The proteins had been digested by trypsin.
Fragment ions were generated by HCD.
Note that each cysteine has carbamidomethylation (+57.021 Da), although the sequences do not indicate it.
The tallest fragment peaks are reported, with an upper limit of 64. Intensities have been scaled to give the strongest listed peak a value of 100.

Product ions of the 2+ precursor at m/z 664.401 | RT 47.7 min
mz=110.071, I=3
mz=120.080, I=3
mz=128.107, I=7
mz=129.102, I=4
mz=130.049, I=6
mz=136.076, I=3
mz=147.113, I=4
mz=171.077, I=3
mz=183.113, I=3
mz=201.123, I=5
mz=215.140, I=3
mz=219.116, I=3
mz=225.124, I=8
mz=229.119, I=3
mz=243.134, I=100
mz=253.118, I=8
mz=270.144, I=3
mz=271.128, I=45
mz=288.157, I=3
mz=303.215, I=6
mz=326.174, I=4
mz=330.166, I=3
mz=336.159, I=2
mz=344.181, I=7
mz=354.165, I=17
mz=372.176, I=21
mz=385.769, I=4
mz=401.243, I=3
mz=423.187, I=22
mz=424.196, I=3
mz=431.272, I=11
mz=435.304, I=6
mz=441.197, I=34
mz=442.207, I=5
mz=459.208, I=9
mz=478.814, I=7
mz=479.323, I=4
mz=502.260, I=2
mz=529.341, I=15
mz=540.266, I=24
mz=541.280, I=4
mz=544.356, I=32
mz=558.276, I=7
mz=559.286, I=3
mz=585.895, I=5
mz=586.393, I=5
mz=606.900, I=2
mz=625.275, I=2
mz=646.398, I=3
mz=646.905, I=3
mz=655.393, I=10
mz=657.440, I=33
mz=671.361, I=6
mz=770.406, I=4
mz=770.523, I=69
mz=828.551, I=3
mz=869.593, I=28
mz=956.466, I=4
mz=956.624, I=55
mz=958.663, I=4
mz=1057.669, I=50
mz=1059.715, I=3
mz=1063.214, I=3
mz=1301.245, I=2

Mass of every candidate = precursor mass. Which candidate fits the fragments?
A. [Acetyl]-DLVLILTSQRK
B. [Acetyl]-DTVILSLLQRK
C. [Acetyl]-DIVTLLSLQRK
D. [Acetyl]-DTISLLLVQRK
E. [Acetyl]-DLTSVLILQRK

E
Count of matched b and y ions: 6 for A, 6 for B, 7 for C, 9 for D and 18 for E.

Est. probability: 99%
Fragment assignments:
129.102,y1-18
130.049,a1
147.113,y1
215.140,int(LT)
243.134,a2
253.118,b2-18
270.144,int(TSV-18)
271.128,b2
288.157,int(TSV)
303.215,y2
344.181,a3
354.165,b3-18
372.176,b3
385.769,y6^2
431.272,y3
435.304,y7^2
441.197,b4-18
459.208,b4
478.814,y8^2
529.341,y9^2
540.266,b5-18
544.356,y4
558.276,b5
655.393,precursor-18^2
657.440,y5
671.361,b6
770.523,y6
869.593,y7
956.624,y8
1057.669,y9